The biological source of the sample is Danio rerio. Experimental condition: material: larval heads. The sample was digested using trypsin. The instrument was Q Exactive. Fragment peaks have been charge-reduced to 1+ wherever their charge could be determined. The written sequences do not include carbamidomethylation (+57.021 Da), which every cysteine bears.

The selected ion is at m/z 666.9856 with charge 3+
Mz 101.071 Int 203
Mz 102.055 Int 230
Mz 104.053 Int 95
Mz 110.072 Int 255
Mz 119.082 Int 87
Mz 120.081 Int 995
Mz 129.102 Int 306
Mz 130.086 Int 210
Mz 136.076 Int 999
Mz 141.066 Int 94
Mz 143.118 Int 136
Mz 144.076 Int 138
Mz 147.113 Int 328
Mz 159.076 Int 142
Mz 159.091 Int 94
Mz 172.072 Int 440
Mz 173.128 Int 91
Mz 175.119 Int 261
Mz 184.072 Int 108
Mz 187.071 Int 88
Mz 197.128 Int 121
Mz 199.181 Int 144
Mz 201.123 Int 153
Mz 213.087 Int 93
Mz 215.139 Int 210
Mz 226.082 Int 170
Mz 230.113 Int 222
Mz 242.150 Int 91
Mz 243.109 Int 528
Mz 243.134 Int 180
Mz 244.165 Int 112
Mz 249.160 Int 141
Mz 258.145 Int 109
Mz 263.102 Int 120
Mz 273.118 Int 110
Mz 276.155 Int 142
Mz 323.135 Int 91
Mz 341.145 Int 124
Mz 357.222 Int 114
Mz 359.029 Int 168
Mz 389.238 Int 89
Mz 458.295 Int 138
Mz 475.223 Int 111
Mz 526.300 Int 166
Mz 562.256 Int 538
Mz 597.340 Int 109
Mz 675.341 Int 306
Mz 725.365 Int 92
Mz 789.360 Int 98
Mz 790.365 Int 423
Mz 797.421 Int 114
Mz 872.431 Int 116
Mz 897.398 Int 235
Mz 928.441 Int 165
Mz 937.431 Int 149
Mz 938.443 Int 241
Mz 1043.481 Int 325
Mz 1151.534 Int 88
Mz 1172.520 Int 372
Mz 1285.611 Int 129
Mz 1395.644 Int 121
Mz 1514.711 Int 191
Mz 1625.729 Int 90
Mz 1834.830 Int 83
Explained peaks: [(147.113, "y1"), (276.155, "y2"), (389.238, "y3"), (526.300, "y4"), (597.340, "y5"), (797.421, "y7"), (1043.481, "y9"), (1172.520, "y10"), (1285.611, "y11"), (1514.711, "y13"), (172.072, "b2"), (243.109, "b3"), (129.102, "y1-H2O"), (130.086, "y1-NH3"), (258.145, "y2-H2O"), (1395.644, "y12-H2O"), (1625.729, "y14-H2O"), (226.082, "b3-NH3"), (1834.830, "b17-H2O"), (144.076, "a2"), (242.150, "GAL internal"), (101.071, "Imm-Q"), (102.055, "Imm-E"), (104.053, "Imm-M"), (110.072, "Imm-H")]
Candidate: NGALETQLEDMEAAHLEK [confident, 99%]
PTMs: none | Elemental formula: C83H135N23O32S | Matched intensity: 39% | Bonds covered: 12 of 17